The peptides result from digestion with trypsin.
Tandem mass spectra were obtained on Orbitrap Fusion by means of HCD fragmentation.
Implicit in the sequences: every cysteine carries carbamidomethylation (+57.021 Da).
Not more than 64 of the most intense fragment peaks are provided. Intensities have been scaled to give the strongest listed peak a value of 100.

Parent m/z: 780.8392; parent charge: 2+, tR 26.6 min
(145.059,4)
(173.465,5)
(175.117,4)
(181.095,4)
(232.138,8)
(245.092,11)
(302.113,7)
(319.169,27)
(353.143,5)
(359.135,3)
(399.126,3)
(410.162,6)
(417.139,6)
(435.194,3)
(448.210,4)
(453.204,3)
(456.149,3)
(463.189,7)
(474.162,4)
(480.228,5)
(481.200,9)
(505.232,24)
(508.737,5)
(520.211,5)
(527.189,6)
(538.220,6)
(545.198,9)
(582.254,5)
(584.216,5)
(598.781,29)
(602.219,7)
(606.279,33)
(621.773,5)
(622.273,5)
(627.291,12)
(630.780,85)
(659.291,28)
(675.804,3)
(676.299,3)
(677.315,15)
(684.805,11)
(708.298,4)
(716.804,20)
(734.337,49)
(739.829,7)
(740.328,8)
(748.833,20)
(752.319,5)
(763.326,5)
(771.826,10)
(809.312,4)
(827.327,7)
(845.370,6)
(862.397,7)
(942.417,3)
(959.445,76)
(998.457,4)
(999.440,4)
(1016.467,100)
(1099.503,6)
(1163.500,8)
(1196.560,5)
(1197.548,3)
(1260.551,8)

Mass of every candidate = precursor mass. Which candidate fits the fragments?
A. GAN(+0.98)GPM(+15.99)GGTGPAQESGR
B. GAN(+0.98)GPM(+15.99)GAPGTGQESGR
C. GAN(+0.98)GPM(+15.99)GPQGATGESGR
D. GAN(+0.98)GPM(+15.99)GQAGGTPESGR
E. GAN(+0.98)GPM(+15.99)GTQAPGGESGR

C, that is, GAN(+0.98)GPM(+15.99)GPQGATGESGR.

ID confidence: 98%
Fragment matches:
y1: 175.117
y2: 232.138
y3: 319.169
y4: 448.210
y5: 505.232
y6: 606.279
y7: 677.315
y8: 734.337
y9: 862.397
y10: 959.445
y10²⁺: 480.228
y11: 1016.467
y11²⁺: 508.737
y12: 1163.500
y12²⁺: 582.254
y13: 1260.551
y13²⁺: 630.780
y14²⁺: 659.291
y15²⁺: 716.804
y16²⁺: 752.319
b6: 545.198
b7: 602.219
b9: 827.327
y9-NH3: 845.370
y10-NH3: 942.417
y11-H2O: 998.457
y11-NH3: 999.440
y12-CH4SO: 1099.503
y13-CH4SO: 1196.560
y13-CH4SO²⁺: 598.781
y13-H2O²⁺: 621.773
y13-NH3²⁺: 622.273
y14-CH4SO²⁺: 627.291
y15-CH4SO²⁺: 684.805
b6-CH4SO: 481.200
b6-H2O: 527.189
b7-CH4SO: 538.220
b9-CH4SO: 763.326
b9-H2O: 809.312
parent-CH4SO²⁺: 748.833
parent-H2O²⁺: 771.826
int(SG): 145.059
int(PM(+15.99)): 245.092
int(GPM(+15.99)): 302.113
int(GPM(+15.99)G): 359.135
int(N(+0.98)GPM(+15.99)): 417.139